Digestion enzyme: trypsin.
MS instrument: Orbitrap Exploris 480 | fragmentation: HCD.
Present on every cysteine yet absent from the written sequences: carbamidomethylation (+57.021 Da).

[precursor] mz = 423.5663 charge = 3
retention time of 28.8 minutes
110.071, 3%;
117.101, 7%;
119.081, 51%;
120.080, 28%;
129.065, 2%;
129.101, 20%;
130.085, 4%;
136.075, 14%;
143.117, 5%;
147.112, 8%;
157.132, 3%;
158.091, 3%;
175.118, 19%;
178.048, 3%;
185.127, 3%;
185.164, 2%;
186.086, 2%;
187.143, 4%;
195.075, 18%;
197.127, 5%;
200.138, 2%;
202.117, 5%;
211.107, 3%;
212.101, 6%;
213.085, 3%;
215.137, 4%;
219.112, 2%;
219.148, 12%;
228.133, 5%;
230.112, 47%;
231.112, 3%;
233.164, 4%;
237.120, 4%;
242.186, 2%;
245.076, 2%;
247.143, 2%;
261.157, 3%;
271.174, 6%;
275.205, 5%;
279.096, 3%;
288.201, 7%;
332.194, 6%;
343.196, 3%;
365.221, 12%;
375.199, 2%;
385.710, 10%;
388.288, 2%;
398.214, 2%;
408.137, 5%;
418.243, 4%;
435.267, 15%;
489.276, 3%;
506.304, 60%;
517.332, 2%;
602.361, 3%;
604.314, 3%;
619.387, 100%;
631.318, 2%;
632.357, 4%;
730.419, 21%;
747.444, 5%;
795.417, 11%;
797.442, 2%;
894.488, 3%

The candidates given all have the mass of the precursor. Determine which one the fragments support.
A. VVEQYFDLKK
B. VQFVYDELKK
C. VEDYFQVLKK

Pick B, VQFVYDELKK. Match counts for b and y ions: 3 for A, 10 for B and 3 for C.

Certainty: very high, 99%
Assigned peaks: 120.080 Imm-F, 129.101 y1-H2O, 130.085 y1-NH3, 136.075 Imm-Y, 147.112 y1, 200.138 a2, 211.107 b2-NH3, 228.133 b2, 275.205 y2, 375.199 b3, 388.288 y3, 398.214 y6++, 517.332 y4, 632.357 y5, 795.417 y6, 894.488 y7